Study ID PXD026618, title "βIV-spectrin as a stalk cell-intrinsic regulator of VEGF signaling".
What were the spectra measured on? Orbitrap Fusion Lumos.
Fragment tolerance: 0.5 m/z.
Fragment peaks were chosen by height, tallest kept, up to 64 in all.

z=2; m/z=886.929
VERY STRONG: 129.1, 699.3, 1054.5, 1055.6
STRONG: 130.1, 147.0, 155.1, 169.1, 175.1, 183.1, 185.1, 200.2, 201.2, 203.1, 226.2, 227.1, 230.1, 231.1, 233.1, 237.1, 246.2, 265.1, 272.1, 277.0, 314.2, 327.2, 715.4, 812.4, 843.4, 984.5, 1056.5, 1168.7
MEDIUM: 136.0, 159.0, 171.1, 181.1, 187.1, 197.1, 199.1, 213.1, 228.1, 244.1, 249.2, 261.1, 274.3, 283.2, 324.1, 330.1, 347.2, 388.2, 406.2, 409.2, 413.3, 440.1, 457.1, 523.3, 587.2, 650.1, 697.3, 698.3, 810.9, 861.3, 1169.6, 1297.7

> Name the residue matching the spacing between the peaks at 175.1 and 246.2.
It works out to 71.1, which fits alanine (A) (residue mass 71.0).

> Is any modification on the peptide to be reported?
Yes. Modification list: oxidation on M3.

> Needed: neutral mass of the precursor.
Taking the proton mass 1.00728 off the m/z and then multiplying by 2 gives 1771.843 Da.

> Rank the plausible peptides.
#1 AQM[Oxidation]EENPLEENILAR (confidence 99%)

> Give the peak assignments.
175.1: y1
246.2: y2
715.4: y6
1054.5: y9
1168.7: y10
1297.7: y11
200.2: b2
347.2: b3
183.1: b2-17
330.1: b3-17
587.2: b5-18
1055.6: y9 isotope
1169.6: y10 isotope

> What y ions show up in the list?
y1, y2, y6, y9, y10 and y11.

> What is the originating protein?
Ankyrin repeat and IBR domain-containing protein 1 (Ankib1, Q6ZPS6), residues 1031 to 1045.